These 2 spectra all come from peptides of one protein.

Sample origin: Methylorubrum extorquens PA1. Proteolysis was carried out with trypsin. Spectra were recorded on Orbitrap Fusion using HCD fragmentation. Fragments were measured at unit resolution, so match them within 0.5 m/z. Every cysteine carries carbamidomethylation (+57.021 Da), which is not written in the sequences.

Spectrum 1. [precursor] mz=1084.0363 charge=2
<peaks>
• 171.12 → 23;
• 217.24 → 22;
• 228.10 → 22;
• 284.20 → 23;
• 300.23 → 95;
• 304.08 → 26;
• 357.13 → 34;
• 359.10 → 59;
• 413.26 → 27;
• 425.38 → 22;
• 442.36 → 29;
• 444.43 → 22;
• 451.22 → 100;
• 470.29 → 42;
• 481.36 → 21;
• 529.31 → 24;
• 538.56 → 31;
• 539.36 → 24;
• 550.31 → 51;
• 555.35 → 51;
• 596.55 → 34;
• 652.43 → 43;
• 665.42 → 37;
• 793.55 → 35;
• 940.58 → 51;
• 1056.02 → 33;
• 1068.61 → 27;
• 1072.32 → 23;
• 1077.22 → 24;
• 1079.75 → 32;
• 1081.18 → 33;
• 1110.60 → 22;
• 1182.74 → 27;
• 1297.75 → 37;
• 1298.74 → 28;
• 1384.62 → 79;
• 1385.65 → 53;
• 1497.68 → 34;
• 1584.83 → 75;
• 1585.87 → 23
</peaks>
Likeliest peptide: LGELGISLSDNQFQDVFER - almost certain
Assigned peaks: 304.08 [y2+], 451.22 [y3+], 550.31 [y4+], 665.42 [y5+], 793.55 [y6+], 940.58 [y7+], 1068.61 [y8+], 1182.74 [y9+], 1297.75 [y10+], 1384.62 [y11+], 1497.68 [y12+], 1584.83 [y13+], 171.12 [b2+], 300.23 [b3+], 413.26 [b4+], 470.29 [b5+], 652.43 [b7-H2O+], 442.36 [a5+], 555.35 [a6+], 1298.74 [y10+ isotope], 1385.65 [y11+ isotope], 1585.87 [y13+ isotope]

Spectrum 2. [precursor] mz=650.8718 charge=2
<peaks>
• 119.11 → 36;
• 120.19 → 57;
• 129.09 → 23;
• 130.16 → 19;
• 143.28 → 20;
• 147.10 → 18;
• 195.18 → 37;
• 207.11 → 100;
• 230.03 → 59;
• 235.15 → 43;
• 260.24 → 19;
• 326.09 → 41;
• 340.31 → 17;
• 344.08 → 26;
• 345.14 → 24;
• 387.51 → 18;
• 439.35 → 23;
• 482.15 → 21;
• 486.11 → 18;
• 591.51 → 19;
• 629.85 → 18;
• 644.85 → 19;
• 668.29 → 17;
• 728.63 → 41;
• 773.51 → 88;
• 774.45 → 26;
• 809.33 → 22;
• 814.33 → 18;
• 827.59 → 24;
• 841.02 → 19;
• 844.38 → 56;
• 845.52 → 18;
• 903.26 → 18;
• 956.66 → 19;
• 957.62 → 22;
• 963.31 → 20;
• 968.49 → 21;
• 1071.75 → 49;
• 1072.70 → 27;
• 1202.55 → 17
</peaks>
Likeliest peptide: TQDEVIEIILK - almost certain
Assigned peaks: 147.10 [y1+], 260.24 [y2+], 728.63 [y6+], 827.59 [y7+], 956.66 [y8+], 1071.75 [y9+], 230.03 [b2+], 129.09 [y1-H2O+], 591.51 [y10-H2O++], 668.29 [b6-H2O+], 1072.70 [y9+ isotope]

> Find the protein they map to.
2-isopropylmalate synthase (leuA, A0A2N9AQT8).

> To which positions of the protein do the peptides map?
TQDEVIEIILK (121-131), LGELGISLSDNQFQDVFER (348-366).

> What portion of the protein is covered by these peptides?
In residues: 30 of 520, or 6%.